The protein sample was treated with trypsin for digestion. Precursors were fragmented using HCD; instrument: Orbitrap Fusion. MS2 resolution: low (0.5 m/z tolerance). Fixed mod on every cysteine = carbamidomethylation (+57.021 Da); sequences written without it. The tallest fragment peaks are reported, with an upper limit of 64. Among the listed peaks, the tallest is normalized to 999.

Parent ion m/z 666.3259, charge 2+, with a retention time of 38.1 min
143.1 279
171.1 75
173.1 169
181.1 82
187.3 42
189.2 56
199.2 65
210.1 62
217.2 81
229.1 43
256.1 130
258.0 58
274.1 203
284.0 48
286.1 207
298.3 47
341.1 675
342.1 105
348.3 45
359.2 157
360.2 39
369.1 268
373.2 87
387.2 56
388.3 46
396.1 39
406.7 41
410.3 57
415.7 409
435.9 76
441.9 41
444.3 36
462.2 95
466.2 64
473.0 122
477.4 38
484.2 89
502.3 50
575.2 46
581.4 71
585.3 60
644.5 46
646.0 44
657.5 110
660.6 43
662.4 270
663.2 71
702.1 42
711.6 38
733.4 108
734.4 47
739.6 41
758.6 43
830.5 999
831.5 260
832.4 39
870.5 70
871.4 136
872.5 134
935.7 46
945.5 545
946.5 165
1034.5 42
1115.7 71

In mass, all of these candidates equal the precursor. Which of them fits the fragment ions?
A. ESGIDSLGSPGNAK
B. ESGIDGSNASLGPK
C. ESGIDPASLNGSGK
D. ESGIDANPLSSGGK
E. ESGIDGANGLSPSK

C (ESGIDPASLNGSGK).

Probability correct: 99%
Peak identities: {"a2": 189.2, "b2-H2O": 199.2, "b2": 217.2, "b3-H2O": 256.1, "b3": 274.1, "y4": 348.3, "a4": 359.2, "b4-H2O": 369.1, "b4": 387.2, "y9++": 415.7, "y5-H2O": 444.3, "y5": 462.2, "b5-H2O": 484.2, "b5": 502.3, "y6": 575.2, "b6-H2O": 581.4, "prec-H2O++": 657.5, "y7": 662.4, "y7 iso1": 663.2, "y8": 733.4, "y8 iso1": 734.4, "y9": 830.5, "y9 iso1": 831.5, "b9": 870.5, "y10": 945.5, "y10 iso1": 946.5, "y12": 1115.7}